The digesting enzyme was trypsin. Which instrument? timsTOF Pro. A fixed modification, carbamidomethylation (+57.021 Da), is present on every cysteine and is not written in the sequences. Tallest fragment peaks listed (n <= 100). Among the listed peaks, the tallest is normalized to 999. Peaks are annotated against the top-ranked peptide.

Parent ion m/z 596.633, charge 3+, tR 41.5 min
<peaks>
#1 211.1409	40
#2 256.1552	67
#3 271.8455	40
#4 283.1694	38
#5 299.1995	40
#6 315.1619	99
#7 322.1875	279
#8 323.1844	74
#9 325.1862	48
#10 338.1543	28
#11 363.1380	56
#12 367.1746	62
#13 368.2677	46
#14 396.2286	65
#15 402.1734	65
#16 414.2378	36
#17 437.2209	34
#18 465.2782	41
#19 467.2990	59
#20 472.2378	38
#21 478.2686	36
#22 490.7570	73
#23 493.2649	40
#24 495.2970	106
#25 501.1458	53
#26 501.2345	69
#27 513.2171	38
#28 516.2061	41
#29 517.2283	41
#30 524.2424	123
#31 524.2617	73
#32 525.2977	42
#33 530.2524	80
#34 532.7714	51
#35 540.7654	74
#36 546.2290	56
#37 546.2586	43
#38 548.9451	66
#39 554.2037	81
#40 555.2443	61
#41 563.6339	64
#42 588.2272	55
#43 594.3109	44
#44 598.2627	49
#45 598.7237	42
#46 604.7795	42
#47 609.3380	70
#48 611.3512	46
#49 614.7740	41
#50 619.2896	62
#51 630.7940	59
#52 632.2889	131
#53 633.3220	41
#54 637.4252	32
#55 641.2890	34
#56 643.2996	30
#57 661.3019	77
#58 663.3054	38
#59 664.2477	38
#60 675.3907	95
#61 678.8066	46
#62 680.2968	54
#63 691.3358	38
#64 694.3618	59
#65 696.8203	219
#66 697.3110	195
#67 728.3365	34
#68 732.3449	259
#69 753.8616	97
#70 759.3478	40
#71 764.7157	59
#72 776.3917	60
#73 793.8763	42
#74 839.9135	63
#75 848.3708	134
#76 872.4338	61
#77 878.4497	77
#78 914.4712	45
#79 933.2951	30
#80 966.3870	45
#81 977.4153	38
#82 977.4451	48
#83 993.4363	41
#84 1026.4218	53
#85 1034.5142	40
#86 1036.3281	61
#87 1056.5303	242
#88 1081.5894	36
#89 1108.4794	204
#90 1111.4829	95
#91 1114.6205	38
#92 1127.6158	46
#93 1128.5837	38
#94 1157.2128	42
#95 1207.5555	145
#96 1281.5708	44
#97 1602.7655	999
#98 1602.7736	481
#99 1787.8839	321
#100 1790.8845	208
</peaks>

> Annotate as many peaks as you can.
- 1602.7655: y14
- 1787.8839: parent
- 322.1875: y2
- 732.3449: y6
- 1056.5303: b10
- 696.8203: y12++
- 1108.4794: y9
- 1207.5555: y10
- 524.2424: y4
- 661.3019: y5
- 609.3380: int(PINAVN)
- 630.7940: y11-H2O++
- 546.2290: y9-NH3++
- 325.1862: int(PIN)
- 977.4153: y8-NH3
- 437.2209: y3
- 643.2996: y5-H2O

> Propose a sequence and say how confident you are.
  GKPINAVNFDAHSDFR | confident

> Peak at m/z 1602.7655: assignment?
mz=1602.7655; ion=y14; description=the last 14 residues (PINAVNFDAHSDFR), charge 1+

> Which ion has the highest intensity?
The peak at m/z 1602.7655 comes from y14, that is, the last 14 residues (PINAVNFDAHSDFR), charge 1+.